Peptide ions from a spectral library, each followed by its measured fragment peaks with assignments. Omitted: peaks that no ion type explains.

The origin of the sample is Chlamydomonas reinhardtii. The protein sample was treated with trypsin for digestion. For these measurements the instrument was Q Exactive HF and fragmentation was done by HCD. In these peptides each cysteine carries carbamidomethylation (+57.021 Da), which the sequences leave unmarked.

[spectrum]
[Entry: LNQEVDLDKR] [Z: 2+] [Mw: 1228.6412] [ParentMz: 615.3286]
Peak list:
  (101.071, 270) imm(Q)
  (175.119, 337) y1
  (200.139, 69) a2
  (211.108, 113) b2-NH3
  (228.134, 265) b2
  (230.113, 48) int(QE-CO)
  (243.109, 150) int(NQ)
  (244.129, 50) int(DK)
  (258.108, 102) int(QE)
  (303.214, 999) y2
  (339.166, 85) b3-NH3
  (356.193, 115) b3
  (372.150, 75) int(NQE)
  (418.241, 85) y3
  (485.235, 65) b4
  (492.759, 123) y8-H2O²⁺
  (493.253, 245) y8-NH3²⁺
  (531.326, 206) y4
  (550.271, 79) y9-NH3²⁺
  (558.786, 91) y9²⁺
  (606.811, 50) parent-NH3²⁺
  (646.351, 279) y5
  (745.419, 344) y6
  (856.453, 69) y7-H2O
  (874.462, 288) y7
  (984.502, 43) y8-H2O
  (985.492, 120) y8-NH3
  (1002.520, 186) y8
Reliability: firm, 99%

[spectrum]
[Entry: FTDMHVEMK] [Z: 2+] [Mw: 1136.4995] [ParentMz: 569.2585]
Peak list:
  (104.053, 143) imm(M)
  (110.072, 166) imm(H)
  (120.081, 999) imm(F)
  (129.102, 287) y1-H2O
  (130.086, 165) y1-NH3
  (147.113, 270) y1
  (221.129, 252) a2
  (231.113, 52) b2-H2O
  (249.123, 65) b2
  (278.153, 264) y2
  (346.141, 52) b3-H2O
  (348.167, 38) int(HVE-H2O)
  (364.151, 54) b3
  (366.177, 70) int(HVE)
  (368.176, 59) int(MHV)
  (384.134, 137) int(DMH)
  (387.686, 37) y6²⁺
  (389.187, 110) y3-H2O
  (407.197, 52) y3
  (483.203, 62) int(DMHV)
  (485.181, 65) int(TDMH)
  (495.721, 57) y8²⁺
  (497.219, 53) int(MHVE)
  (506.264, 114) y4
  (632.248, 46) b5
  (643.321, 100) y5
  (774.361, 100) y6
  (889.395, 128) y7
Reliability: firm, 99%

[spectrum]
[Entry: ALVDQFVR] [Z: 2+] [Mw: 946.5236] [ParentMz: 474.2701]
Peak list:
  (101.072, 103) imm(Q)
  (112.087, 47) imm(R-NH3)
  (120.081, 807) imm(F)
  (157.134, 999) a2
  (158.092, 91) y1-NH3
  (175.119, 485) y1
  (185.129, 535) b2
  (274.186, 60) y2
  (343.160, 44) int(VDQ)
  (421.256, 147) y3
  (531.301, 49) y4-H2O
  (532.288, 46) y4-NH3
  (549.315, 463) y4
  (664.340, 585) y5
  (763.409, 673) y6
  (773.419, 69) b7
Reliability: firm, 99%

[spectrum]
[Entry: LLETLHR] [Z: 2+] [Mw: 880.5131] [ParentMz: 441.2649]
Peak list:
  (102.056, 21) imm(E)
  (110.072, 152) imm(H)
  (158.093, 36) y1-NH3
  (175.119, 405) y1
  (197.129, 21) int(TL-H2O)
  (199.181, 999) a2
  (215.139, 93) int(TL)
  (223.155, 24) int(LH-CO)
  (227.175, 268) b2
  (231.097, 15) int(ET)
  (243.134, 66) int(LE)
  (251.151, 34) int(LH)
  (263.657, 15) y4²⁺
  (295.151, 65) y2-NH3
  (312.178, 139) y2
  (319.174, 98) y5-H2O²⁺
  (326.171, 20) int(LET-H2O)
  (328.181, 24) y5²⁺
  (344.182, 25) int(LET)
  (375.716, 33) y6-H2O²⁺
  (384.722, 71) y6²⁺
  (425.262, 118) y3
  (481.243, 18) int(ETLH)
  (509.281, 24) y4-NH3
  (526.310, 460) y4
  (637.342, 163) y5-H2O
  (655.352, 991) y5
  (750.423, 26) y6-H2O
  (768.435, 292) y6
Reliability: firm, 99%